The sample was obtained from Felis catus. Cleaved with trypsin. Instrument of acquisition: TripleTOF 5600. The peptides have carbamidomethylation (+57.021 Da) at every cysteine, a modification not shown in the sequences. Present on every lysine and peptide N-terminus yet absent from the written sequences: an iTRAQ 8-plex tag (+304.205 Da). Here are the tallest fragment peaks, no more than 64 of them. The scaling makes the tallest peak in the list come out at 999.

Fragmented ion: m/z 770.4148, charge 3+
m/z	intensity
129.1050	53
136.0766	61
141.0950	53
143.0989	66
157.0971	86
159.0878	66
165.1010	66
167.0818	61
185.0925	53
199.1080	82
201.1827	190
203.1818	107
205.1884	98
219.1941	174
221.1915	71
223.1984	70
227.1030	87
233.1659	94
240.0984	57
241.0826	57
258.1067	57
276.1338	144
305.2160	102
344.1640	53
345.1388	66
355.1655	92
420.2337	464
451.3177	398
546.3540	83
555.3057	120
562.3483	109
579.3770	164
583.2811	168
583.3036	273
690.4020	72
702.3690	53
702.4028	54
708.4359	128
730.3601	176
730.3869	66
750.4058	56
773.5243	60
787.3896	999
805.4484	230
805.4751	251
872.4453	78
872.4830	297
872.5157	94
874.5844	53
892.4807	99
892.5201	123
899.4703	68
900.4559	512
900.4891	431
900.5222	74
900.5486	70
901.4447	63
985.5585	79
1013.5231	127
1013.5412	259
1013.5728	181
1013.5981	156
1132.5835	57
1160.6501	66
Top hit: DYFGLLFQESPEQK (confident)
Formula: C93[13C]14H161N23[15N]2O31 | Precursor error: +1.1 ppm | Protein: FERM domain-containing protein (EPB41L2, A0ABI7X4X9)
Annotated peaks: 451.3177: y1, 579.3770: y2, 805.4751: y4, 892.5201: y5, 420.2337: b1, 583.3036: b2, 730.3601: b3, 787.3896: b4, 900.4891: b5, 1013.5728: b6, 1160.6501: b7, 562.3483: y2-NH3, 690.4020: y3-H2O, 1132.5835: y7-NH3, 555.3057: a2, 702.3690: a3, 872.4830: a5, 157.0971: internal-SP-CO, 167.0818: internal-SP-H2O, 185.0925: internal-SP, 199.1080: internal-PE-CO, 227.1030: internal-PE, 240.0984: internal-QE-H2O, 258.1067: internal-QE, 276.1338: internal-FQ, 345.1388: internal-QES, 136.0766: immonium Y